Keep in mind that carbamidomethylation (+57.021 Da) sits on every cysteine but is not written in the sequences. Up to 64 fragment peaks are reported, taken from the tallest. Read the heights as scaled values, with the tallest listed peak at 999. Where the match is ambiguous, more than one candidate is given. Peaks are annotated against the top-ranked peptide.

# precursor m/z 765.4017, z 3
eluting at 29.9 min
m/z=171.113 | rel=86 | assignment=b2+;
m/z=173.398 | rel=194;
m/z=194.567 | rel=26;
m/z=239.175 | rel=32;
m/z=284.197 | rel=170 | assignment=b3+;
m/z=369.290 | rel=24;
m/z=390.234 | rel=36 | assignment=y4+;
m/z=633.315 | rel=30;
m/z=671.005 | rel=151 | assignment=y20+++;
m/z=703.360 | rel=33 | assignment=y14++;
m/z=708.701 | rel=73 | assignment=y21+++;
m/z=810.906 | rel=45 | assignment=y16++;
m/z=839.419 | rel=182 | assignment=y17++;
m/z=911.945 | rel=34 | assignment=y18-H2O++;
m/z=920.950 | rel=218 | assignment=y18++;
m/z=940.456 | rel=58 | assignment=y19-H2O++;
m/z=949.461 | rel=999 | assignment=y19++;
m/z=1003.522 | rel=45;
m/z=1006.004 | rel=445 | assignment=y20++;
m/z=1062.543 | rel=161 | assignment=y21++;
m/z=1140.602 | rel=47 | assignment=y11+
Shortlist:
1. VAIIGYGSQGHAHALNLSDSGVK (0.90)
Mods: none; Elemental formula: C100H160N30O32; Calculated mass: 2293.1815 Da; Precursor mass error: +0.8 ppm; Bonds covered: 9 of 22; Protein match: Ketol-acid reductoisomerase (NADP(+)) (ilvC, A0A0D8FW30); Location: 20-42; Observed mass: 2293.183 Da

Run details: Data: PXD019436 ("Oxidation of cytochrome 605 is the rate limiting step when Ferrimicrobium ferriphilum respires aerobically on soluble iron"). Species of origin: Ferrimicrobium acidiphilum DSM 19497. Conditions of this sample: run type: fraction series; strain: DSM 19497; material: cells; fraction: basic reverse phase fraction 04. The sample was digested using trypsin. Data were collected with HCD fragmentation on Orbitrap Fusion.